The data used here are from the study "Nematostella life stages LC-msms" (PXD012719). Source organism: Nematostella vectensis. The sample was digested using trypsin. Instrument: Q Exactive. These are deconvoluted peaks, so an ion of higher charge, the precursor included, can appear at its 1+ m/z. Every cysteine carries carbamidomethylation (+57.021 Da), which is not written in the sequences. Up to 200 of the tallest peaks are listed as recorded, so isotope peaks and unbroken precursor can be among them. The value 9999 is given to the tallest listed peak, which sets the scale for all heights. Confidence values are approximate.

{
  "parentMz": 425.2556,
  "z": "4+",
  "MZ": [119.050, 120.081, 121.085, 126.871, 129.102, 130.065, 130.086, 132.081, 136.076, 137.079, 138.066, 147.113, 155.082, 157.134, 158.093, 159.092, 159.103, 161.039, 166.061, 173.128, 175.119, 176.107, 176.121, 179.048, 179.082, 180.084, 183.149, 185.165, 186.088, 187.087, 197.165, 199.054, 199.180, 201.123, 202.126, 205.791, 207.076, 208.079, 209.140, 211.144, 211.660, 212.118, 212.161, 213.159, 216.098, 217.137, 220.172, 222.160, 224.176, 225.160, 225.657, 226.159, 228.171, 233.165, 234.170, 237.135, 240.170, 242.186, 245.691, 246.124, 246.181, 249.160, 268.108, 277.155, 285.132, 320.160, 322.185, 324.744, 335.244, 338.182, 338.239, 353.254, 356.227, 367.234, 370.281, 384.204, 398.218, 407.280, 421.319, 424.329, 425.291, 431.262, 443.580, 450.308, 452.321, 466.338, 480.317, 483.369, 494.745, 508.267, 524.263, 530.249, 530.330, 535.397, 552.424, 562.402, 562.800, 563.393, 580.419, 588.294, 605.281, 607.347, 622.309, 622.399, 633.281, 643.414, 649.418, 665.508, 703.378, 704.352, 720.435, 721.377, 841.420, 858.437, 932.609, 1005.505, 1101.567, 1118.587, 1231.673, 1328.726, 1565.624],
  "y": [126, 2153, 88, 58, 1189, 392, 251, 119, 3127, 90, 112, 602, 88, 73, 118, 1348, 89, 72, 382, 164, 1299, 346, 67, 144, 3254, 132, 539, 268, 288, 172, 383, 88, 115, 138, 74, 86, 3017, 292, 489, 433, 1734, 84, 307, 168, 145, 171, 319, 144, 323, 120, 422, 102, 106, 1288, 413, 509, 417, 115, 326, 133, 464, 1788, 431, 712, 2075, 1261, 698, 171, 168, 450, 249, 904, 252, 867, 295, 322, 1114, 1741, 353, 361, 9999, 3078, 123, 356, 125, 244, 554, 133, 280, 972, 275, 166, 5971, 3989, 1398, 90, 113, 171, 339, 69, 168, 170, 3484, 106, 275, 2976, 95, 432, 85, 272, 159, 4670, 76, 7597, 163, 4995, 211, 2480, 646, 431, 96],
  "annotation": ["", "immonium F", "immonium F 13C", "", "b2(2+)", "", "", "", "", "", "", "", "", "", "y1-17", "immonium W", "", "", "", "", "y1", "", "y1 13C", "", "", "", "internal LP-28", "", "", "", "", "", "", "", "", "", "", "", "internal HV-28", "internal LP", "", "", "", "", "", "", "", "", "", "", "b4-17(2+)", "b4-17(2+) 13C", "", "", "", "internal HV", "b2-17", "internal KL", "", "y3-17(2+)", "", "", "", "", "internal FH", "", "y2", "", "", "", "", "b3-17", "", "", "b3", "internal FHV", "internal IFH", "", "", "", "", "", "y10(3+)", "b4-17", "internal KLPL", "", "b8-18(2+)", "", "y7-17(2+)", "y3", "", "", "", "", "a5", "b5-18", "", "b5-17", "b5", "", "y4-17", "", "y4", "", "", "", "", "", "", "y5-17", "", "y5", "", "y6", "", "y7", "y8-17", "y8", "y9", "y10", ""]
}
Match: KKLPLIFHVNWFR
Match confidence: firm, 99%
Modifications: none; Molecular formula: C85H128N22O15; Theoretical neutral mass: 1696.9930 Da; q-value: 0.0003; Precursor neutral mass: 1696.993 Da; Residues whose order the peaks leave open: none